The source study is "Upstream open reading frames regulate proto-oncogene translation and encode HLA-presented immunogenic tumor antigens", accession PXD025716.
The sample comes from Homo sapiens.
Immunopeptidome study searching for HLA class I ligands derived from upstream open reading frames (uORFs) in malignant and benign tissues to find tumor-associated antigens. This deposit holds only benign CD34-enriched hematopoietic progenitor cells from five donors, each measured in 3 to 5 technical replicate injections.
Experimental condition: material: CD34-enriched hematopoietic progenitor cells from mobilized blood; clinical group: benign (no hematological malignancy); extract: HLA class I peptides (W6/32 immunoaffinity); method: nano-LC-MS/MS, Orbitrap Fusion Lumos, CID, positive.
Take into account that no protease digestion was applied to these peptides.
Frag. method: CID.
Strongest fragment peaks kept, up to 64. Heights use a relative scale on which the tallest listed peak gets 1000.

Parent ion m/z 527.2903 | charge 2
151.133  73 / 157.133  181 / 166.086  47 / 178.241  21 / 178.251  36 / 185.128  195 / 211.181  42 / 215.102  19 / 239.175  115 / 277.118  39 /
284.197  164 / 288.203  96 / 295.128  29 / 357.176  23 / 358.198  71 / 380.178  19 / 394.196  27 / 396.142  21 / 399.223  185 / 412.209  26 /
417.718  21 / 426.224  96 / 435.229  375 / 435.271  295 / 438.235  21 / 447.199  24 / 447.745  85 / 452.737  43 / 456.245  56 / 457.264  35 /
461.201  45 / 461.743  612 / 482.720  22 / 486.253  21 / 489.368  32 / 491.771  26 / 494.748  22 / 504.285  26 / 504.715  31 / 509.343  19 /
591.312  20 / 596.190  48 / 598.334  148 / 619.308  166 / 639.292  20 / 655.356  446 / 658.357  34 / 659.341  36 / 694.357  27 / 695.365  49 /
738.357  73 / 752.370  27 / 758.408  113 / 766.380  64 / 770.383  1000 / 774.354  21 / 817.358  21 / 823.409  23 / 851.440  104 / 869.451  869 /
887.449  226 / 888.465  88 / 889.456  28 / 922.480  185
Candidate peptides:
  ALVDGYFRL	near certain, 99%
Calculated monoisotopic mass: 1052.5655 Da
Cleavages seen: 8 of 8
Source protein: Tyrosine-protein kinase JAK3 (JAK3, P52333)
Position in protein: 343-351
Residues the ladder does not order: none
Assignments: y2+ (288.203) | y3+ (435.271) | y4+ (598.334) | y5+ (655.356) | y6+ (770.383) | y7+ (869.451) | y7++ (435.229) | y8++ (491.771) | b2+ (185.128) | b3+ (284.197) | b4+ (399.223) | b5+ (456.245) | b6+ (619.308) | b7+ (766.380) | b8+ (922.480) | b8++ (461.743) | y6-H2O+ (752.370) | y7-H2O+ (851.440) | y7-H2O++ (426.224) | b5-H2O+ (438.235) | b8-H2O++ (452.737) | a2+ (157.133) | a6+ (591.312) | int VD (215.102)